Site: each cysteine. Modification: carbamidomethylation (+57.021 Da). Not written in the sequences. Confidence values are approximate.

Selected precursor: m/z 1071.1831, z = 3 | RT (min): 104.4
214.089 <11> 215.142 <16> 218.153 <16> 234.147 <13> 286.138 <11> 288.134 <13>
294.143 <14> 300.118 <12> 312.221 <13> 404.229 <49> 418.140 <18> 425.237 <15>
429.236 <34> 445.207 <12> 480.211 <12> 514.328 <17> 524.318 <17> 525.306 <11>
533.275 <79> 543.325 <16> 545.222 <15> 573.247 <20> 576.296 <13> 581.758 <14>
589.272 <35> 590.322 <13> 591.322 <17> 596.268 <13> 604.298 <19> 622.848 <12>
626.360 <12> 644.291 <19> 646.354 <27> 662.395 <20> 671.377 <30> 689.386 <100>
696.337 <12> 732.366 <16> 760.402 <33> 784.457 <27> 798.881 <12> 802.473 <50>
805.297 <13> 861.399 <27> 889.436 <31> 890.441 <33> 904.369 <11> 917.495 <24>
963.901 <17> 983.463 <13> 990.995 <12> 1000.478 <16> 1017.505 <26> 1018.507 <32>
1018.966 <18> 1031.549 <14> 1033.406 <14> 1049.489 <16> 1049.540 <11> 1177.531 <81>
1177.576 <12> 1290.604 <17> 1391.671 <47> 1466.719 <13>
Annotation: none made
Call: unassigned
Neutral mass: 3210.527 Da

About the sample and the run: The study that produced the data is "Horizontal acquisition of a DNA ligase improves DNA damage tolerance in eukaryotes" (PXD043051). The sample was obtained from Adineta vaga. Proteins were digested with trypsin. For these measurements the instrument was timsTOF Pro.